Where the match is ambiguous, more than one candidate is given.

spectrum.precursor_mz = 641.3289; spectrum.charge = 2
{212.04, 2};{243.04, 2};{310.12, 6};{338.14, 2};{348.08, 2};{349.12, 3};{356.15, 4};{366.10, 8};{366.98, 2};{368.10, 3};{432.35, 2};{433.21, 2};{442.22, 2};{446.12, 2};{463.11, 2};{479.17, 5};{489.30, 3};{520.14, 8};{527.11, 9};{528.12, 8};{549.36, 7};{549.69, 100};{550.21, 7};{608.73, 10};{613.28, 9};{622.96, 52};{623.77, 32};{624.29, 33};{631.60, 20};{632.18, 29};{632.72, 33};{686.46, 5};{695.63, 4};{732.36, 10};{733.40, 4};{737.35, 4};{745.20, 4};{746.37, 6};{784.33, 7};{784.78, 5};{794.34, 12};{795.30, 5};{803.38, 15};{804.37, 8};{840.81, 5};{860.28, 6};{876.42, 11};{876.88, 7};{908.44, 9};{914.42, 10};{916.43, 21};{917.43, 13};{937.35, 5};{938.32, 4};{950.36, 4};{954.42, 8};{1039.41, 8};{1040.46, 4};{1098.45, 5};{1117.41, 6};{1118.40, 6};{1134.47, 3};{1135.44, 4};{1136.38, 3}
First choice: ELMNGLSNLYK - 99%
Modified residues: none; Molecular formula: C56H92N14O18S; Precursor error: -0.2 ppm; From protein: Mitochondrial import receptor subunit TOM70 (TOM70, P07213); Position in protein: 282-292; Stretches of unproven order: E1-L2, N8-L9, Y10-K11
Labelled peaks:
{212.04, 2} = none;{243.04, 2} = b2;{310.12, 6} = y2;{338.14, 2} = none;{348.08, 2} = none;{349.12, 3} = none;{356.15, 4} = b3-H2O;{366.10, 8} = none;{366.98, 2} = none;{368.10, 3} = none;{432.35, 2} = none;{433.21, 2} = none;{442.22, 2} = none;{446.12, 2} = none;{463.11, 2} = none;{479.17, 5} = none;{489.30, 3} = none;{520.14, 8} = none;{527.11, 9} = b5-H2O;{528.12, 8} = none;{549.36, 7} = none;{549.69, 100} = none;{550.21, 7} = none;{608.73, 10} = none;{613.28, 9} = none;{622.96, 52} = none;{623.77, 32} = none;{624.29, 33} = y5;{631.60, 20} = none;{632.18, 29} = none;{632.72, 33} = parent-H2O^2+;{686.46, 5} = none;{695.63, 4} = none;{732.36, 10} = none;{733.40, 4} = none;{737.35, 4} = y6;{745.20, 4} = b7;{746.37, 6} = none;{784.33, 7} = none;{784.78, 5} = none;{794.34, 12} = y7;{795.30, 5} = y7 13C;{803.38, 15} = none;{804.37, 8} = none;{840.81, 5} = none;{860.28, 6} = none;{876.42, 11} = none;{876.88, 7} = none;{908.44, 9} = y8;{914.42, 10} = none;{916.43, 21} = none;{917.43, 13} = none;{937.35, 5} = none;{938.32, 4} = none;{950.36, 4} = none;{954.42, 8} = b9-H2O;{1039.41, 8} = y9;{1040.46, 4} = y9 13C;{1098.45, 5} = none;{1117.41, 6} = b10-H2O;{1118.40, 6} = b10-NH3;{1134.47, 3} = y10-H2O;{1135.44, 4} = none;{1136.38, 3} = none

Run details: Organism(s): Saccharomyces cerevisiae. Experimental condition: material: Rad3-protein A immunoprecipitate (TFIIH) from whole-cell extract; medium: CSM minus leucine; extract: IgG pull-down, TEV elution, trypsin digest. The protein sample was treated with trypsin for digestion. Acquisition instrument: Orbitrap Eclipse. The fragment scans are low resolution (about ±0.5 m/z).